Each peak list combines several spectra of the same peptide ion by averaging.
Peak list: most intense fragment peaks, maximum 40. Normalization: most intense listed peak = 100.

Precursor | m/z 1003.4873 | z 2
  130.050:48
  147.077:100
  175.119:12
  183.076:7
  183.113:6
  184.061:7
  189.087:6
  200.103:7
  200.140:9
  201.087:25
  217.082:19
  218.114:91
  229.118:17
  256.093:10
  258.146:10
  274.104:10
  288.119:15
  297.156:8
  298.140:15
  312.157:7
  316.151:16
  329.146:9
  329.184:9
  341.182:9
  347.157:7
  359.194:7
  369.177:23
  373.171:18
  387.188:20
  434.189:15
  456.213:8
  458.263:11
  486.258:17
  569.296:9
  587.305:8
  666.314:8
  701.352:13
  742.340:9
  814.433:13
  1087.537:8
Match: LDSAVTNLNNTTTNLSEAQ
Assignment confidence: 0.99
PTMs: none | Elemental formula: C81H136N24O35 | Matched intensity: 85% | Protein: Flagellin (fliC, P04949) | Species: Escherichia coli | Order not shown by the fragments: L1-D2, N9-L15
Ion assignments:
147.077: y1
218.114: y2
347.157: y3
434.189: y4
229.118: b2
316.151: b3
387.188: b4
486.258: b5
587.305: b6
701.352: b7
814.433: b8
130.050: y1-NH3
200.103: y2-H2O
201.087: y2-NH3
329.146: y3-H2O
298.140: b3-H2O
369.177: b4-H2O
569.296: b6-H2O
359.194: a4
458.263: a5
189.087: SE-CO internal
217.082: SE internal
256.093: DSA-H2O internal
258.146: SAV internal
274.104: DSA internal
288.119: SEA internal
329.184: TNL internal
373.171: DSAV internal

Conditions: Sample origin: Escherichia coli. Tandem mass spectra were obtained by HCD.